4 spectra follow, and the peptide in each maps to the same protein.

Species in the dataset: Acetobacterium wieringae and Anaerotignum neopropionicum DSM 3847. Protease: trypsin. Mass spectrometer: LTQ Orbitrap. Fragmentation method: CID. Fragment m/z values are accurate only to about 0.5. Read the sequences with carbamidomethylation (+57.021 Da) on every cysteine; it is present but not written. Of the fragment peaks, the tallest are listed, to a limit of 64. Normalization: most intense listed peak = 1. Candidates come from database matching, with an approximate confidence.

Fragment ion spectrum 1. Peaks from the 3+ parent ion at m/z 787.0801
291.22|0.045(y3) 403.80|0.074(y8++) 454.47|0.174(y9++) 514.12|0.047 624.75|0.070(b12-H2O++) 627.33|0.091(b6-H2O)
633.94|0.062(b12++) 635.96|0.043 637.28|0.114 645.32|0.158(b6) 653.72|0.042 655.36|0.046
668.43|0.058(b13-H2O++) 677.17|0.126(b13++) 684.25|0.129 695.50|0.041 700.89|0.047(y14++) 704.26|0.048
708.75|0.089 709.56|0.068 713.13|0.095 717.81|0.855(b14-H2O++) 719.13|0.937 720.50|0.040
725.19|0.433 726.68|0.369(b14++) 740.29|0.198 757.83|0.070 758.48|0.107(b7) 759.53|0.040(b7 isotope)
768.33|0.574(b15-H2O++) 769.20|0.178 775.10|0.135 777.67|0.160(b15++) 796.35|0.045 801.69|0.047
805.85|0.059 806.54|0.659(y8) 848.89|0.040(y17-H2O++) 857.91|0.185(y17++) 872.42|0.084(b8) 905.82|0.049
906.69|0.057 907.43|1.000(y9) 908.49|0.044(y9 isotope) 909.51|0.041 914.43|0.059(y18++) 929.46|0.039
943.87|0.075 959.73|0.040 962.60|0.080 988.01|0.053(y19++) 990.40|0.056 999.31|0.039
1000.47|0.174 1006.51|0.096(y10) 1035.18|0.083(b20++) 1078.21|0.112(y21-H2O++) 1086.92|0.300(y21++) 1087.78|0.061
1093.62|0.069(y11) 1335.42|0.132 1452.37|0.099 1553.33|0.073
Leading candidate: SVPTFLLNSGSYSVTPTFVAGSK (confidence 0.99)

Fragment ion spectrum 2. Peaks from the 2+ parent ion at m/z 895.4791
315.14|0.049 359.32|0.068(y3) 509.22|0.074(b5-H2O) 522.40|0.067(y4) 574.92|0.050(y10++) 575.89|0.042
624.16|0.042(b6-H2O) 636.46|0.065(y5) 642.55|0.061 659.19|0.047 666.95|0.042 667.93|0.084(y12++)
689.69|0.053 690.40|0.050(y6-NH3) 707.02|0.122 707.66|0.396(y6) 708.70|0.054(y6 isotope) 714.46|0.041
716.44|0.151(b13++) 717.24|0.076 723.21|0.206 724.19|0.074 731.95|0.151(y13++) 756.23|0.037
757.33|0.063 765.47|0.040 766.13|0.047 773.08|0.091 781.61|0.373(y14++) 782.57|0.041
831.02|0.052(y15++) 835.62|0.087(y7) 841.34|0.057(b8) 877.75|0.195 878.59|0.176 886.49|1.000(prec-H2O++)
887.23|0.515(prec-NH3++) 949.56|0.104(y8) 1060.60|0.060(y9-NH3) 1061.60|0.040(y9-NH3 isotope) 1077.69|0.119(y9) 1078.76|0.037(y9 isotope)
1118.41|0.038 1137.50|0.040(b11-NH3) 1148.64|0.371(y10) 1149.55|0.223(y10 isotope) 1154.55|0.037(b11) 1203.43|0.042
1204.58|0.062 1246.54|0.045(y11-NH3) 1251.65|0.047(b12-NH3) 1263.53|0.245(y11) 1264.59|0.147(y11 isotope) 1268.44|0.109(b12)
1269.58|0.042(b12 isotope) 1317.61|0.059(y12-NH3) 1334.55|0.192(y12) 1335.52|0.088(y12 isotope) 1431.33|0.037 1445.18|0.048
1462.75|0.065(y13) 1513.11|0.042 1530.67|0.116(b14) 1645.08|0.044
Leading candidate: EVVQADAQNKANYVLK (confidence 0.99)

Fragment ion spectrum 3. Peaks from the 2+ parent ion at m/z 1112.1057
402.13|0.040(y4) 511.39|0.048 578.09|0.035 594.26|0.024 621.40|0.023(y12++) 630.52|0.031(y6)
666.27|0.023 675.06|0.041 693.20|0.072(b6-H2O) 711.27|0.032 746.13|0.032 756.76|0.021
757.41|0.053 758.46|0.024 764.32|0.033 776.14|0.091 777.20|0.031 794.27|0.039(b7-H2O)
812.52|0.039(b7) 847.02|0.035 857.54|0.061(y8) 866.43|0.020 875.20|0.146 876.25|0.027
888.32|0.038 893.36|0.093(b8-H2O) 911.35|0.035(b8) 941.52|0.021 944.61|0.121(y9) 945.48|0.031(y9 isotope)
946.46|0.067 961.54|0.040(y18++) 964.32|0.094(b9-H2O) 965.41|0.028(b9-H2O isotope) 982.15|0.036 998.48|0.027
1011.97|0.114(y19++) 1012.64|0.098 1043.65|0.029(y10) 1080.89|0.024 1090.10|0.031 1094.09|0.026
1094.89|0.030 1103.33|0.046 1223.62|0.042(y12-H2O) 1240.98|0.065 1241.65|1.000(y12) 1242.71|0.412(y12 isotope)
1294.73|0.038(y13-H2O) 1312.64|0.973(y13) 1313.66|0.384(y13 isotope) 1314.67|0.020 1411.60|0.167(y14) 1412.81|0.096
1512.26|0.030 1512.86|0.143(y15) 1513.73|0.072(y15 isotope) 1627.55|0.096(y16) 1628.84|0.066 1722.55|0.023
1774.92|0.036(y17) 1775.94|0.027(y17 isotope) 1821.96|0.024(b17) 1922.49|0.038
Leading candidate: TVTFFDTVAPTVSKVEVTGPK (confidence 0.99)

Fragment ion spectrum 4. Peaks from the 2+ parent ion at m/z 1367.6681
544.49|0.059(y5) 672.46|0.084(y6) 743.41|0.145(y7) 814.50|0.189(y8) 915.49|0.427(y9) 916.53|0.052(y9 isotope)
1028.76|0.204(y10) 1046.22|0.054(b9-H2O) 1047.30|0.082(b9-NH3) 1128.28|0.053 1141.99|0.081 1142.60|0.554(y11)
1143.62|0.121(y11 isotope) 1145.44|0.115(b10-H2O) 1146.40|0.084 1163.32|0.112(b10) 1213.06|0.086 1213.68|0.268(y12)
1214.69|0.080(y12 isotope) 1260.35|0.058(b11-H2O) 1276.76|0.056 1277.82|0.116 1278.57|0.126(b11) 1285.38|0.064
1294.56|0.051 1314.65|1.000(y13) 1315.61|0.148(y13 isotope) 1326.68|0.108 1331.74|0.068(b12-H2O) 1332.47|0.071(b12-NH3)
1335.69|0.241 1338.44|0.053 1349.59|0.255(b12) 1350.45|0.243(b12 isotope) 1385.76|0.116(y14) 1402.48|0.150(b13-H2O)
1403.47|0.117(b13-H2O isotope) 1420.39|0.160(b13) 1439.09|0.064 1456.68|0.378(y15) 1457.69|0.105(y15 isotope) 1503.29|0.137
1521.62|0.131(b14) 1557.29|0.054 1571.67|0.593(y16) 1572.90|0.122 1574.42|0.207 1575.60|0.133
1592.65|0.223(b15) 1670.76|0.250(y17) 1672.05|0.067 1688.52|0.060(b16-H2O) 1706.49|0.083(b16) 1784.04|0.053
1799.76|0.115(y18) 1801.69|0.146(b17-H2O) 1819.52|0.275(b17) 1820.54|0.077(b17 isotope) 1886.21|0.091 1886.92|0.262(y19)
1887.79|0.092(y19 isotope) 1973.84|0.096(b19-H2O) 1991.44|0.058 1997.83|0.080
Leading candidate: M(ox)TEDNLQSEVDAATANITAAQANLVK (confidence 0.98)

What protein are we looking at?
Clostridial hydrophobic W (FXB42_07820, A0A5D0WNU2, Acetobacterium wieringae).

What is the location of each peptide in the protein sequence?
MTEDNLQSEVDAATANITAAQANLVK (229-254), TVTFFDTVAPTVSKVEVTGPK (344-364), SVPTFLLNSGSYSVTPTFVAGSK (376-398), EVVQADAQNKANYVLK (578-593).

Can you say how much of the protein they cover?
86 of its 1113 residues (8%).